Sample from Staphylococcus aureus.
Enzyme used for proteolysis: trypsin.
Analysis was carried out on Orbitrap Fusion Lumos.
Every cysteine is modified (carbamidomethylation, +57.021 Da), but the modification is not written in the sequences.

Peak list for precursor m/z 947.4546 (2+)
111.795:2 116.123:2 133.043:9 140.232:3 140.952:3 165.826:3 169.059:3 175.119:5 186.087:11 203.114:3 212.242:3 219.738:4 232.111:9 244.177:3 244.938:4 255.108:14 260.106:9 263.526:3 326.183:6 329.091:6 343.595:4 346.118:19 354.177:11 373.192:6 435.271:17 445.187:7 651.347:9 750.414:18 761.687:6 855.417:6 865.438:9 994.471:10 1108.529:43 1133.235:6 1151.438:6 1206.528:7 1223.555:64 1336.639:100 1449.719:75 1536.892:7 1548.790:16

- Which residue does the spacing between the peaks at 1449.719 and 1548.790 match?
  The spacing comes out at 99.071. That corresponds to valine (V), residue mass 99.068.

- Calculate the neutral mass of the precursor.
  It is 1892.895 Da, since (m/z − 1.00728) × 2 gives that value.

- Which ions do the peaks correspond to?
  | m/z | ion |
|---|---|
| 133.043 | C(cam) immonium |
| 169.059 | b(2)-NH3 |
| 175.119 | y(1) |
| 186.087 | b(2) |
| 232.111 | int(CV-CO) |
| 260.106 | int(CV) |
| 329.091 | b(3)-NH3 |
| 346.118 | b(3) |
| 373.192 | int(CVI) |
| 435.271 | y(3) |
| 445.187 | b(4) |
| 651.347 | y(5) |
| 750.414 | y(6) |
| 865.438 | y(7) |
| 1108.529 | y(9) |
| 1206.528 | y(10)-NH3 |
| 1223.555 | y(10) |
| 1336.639 | y(11) |
| 1449.719 | y(12) |
| 1548.790 | y(13) |

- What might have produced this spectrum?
  GQCVILDNEDVTDFLR
Certainty: confident, 99%
Also possible: none

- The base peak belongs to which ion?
  The peak at m/z 1336.639 comes from y(11), that is, the last 11 residues (LDNEDVTDFLR), charge 1+.

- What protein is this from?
  Cytidylate kinase (cmk, P63805), residues 72 to 87.

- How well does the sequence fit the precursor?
  The calculated value is m/z 947.4542, and the resulting error is +0.4 ppm.